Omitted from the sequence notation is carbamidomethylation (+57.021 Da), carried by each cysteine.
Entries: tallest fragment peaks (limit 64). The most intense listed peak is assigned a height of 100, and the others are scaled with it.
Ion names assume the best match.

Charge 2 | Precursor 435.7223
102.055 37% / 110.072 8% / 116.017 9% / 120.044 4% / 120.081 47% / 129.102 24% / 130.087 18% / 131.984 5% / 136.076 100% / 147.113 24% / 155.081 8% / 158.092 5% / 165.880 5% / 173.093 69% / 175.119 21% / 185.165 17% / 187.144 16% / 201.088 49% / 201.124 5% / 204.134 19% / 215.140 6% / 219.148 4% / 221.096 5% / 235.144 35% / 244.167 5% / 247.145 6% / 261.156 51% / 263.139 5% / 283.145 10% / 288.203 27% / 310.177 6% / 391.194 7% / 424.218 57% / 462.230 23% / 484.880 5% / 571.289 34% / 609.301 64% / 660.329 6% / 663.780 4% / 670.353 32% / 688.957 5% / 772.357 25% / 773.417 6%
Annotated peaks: 147.113 y1 +K; 204.134 y2 +G; 261.156 y3 +G; 424.218 y4 +Y; 571.289 y5 +F; 670.353 y6 +V; 201.088 b2 +AE; 129.102 y1-H2O; 130.087 y1-NH3; 391.194 y7-H2O++; 173.093 a2; 219.148 internal-VF-CO; 247.145 internal-VF; 102.055 Imm-E; 120.081 Imm-F; 136.076 Imm-Y
Candidate peptides:
1) AEVFYGGK	99%
PTMs: none
Chemical formula: C41H59N9O12
Theoretical neutral mass: 869.4283 Da
Mass error: +2.0 ppm
Cleavages seen: 6 of 7
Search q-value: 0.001
Source protein: FixH family protein (PV946_04860, A0AAP3YCD4)
Neutral mass: 869.430 Da
Order not shown by the fragments: A1-E2

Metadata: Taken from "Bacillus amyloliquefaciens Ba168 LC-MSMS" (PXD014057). The sample is from Bacillus amyloliquefaciens. Culture supernatant proteins precipitated with ammonium sulfate, FASP digestion with trypsin, C18 desalting; nanoLC-MS/MS on C18 (60 min gradient) with Q Exactive, positive mode, data-dependent top10 HCD. Sample details: strain: Ba168 (CGMCC 6462); material: culture supernatant proteins; medium: inorganic nitrogen medium (glucose, ammonium sulfate); time: 72 h; extract: ammonium sulfate precipitate, tryptic digest. The proteins had been digested by trypsin. MS instrument: Q Exactive.